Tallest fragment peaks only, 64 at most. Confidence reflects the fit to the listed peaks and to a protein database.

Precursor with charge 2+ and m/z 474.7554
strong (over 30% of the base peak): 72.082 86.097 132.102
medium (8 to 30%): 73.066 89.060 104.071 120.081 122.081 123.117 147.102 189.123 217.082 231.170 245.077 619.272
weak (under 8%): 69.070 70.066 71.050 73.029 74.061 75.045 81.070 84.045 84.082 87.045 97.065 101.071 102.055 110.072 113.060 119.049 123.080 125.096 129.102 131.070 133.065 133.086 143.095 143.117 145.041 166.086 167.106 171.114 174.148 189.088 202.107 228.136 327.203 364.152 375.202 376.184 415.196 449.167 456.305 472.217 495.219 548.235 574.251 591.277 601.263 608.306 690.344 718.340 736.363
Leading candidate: DEFGVAVVI
How sure: 0.99
Mods: none | From protein: DNA repair protein RAD51 homolog 1 (RAD51, Q06609) | Protein positions: 257-265 | Protein's organism: Homo sapiens | Neutral mass: 947.496 Da
Interpreted peaks: [(86.097, "immonium L/I"), (72.082, "immonium V"), (132.102, "y1"), (231.170, "y2"), (120.081, "immonium F"), (619.272, "b6"), (217.082, "a2"), (245.077, "b2"), (449.167, "b4"), (718.340, "b7"), (548.235, "b5"), (143.117, "int VA-CO"), (375.202, "int FGVA"), (601.263, "b6-H2O"), (171.114, "int VA"), (102.055, "immonium E"), (591.277, "a6"), (364.152, "a3"), (228.136, "int GVA"), (327.203, "int GVAV"), (84.045, "immonium E-H2O"), (690.344, "a7")]

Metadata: Sample source (organism): Homo sapiens. Sample details: strain: HMy2.C1R transfected with HLA-B*40:02; material: B lymphoblastoid cells; extract: HLA class I-bound peptides (W6/32 immunoaffinity, acid elution). The samples were not digested with a protease. Instrument = Q Exactive; fragmentation = HCD.